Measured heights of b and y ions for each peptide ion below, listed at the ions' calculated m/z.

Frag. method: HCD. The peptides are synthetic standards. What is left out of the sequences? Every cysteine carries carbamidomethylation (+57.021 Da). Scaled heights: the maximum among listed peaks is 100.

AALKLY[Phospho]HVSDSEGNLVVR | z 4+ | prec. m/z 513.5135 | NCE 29
274.187(100) = y2
373.256(93) = y3
783.353(56) = b14++
726.332(44) = b13++
486.340(31) = y4
633.300(30) = b11++
697.821(26) = b12++
589.784(21) = b10++
175.119(19) = y1
439.220(9) = b7++
877.433(7) = b7
187.132(6) = y3++
976.502(6) = b8
488.754(5) = b8++
532.270(5) = b9++
839.895(5) = b15++
256.166(4) = b3
600.383(4) = y5
657.404(4) = y6
143.081(3) = b2
243.674(3) = y4++
497.345(3) = b5
1178.561(3) = b10

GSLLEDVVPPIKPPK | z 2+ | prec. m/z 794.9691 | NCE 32
776.503(100) = y7
341.218(51) = y3
875.571(24) = y8
1218.709(20) = y11
258.145(16) = b3
1089.667(16) = y10
714.367(14) = b7
469.313(10) = y4
371.229(9) = b4
974.640(9) = y9
244.166(8) = y2
615.298(6) = b6
679.450(6) = y6
813.435(5) = b8
147.113(4) = y1
500.271(4) = b5
1331.793(4) = y12
666.400(3) = y12++
1120.625(2) = b11
388.755(1) = y7++
609.858(1) = y11++

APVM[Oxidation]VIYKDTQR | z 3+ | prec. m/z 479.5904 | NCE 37
810.410(100) = y6
519.252(93) = y4
404.225(77) = y3
647.347(63) = y5
923.495(56) = y7
1022.563(31) = y8
175.119(26) = y1
585.303(20) = y9++
169.097(18) = b2
462.251(17) = y7++
405.709(14) = y6++
511.785(14) = y8++
634.837(11) = y10++
303.178(9) = y2
324.177(9) = y5++
514.269(6) = b5
268.166(4) = b3
415.201(4) = b4
517.273(2) = b9++
627.353(2) = b6
683.363(2) = y11++
1169.598(2) = y9
1033.539(1) = b9

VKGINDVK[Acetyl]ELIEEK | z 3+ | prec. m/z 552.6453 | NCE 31
760.409(100) = y6
930.514(96) = y7
627.346(90) = b6
631.366(51) = y5
518.282(42) = y4
726.414(39) = b7
405.198(33) = y3
276.155(28) = y2
147.113(19) = y1
314.177(17) = b6++
465.761(17) = y7++
896.520(12) = b8
228.171(11) = b2
398.276(11) = b4
1025.563(11) = b9
512.319(4) = b5
778.930(4) = y13++

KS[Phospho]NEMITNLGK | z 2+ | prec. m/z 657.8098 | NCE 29
204.134(100) = y2
532.309(82) = y5
1019.519(56) = y9
776.433(53) = y7
645.393(49) = y6
317.218(47) = y3
147.113(42) = y1
431.261(31) = y4
1186.517(29) = y10
998.401(27) = b8
783.311(22) = b6
296.101(20) = b2
905.476(20) = y8
670.227(11) = b5
1168.507(9) = b10
539.186(7) = b4

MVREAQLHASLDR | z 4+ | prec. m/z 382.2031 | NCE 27
465.588(100) = y12+++
561.299(50) = y5
490.262(35) = y4
432.565(23) = y11+++
349.683(17) = y6++
175.119(13) = y1
698.358(11) = y6
403.230(9) = y3
406.225(5) = y7++
290.146(4) = y2
231.116(2) = b2
271.152(2) = y7+++
451.231(2) = b12+++
470.254(2) = y8++
505.773(2) = y9++
828.440(2) = b7
281.153(1) = y5++
516.260(1) = b4
587.297(1) = b5
715.356(1) = b6
811.442(1) = y7

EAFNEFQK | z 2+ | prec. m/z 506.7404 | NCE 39
422.240(100) = y3
665.325(89) = y5
147.113(85) = y1
275.171(71) = y2
551.282(58) = y4
201.087(42) = b2
812.394(35) = y6
462.198(8) = b4
883.431(8) = y7

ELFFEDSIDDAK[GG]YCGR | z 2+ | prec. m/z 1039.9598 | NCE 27
1098.463(100) = y8
1413.606(68) = y11
555.234(54) = y4
918.896(49) = y14++
1298.579(48) = y10
983.436(42) = y7
1542.649(40) = y12
390.202(37) = b3
868.409(37) = y6
1211.547(35) = y9
243.134(31) = b2
845.362(29) = y13++
797.372(24) = y5
392.171(21) = y3
1689.717(16) = y13
232.140(14) = y2
537.271(9) = b4
666.313(7) = b5
707.307(7) = y11++
781.340(7) = b6
1836.786(7) = y14
771.828(6) = y12++
981.456(5) = b8
1282.547(5) = b11
175.119(4) = y1
1096.483(4) = b9

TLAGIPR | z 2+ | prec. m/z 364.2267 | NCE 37
513.314(100) = y5
442.277(27) = y4
272.172(26) = y2
175.119(15) = y1
215.139(13) = b2
626.398(4) = y6
385.256(3) = y3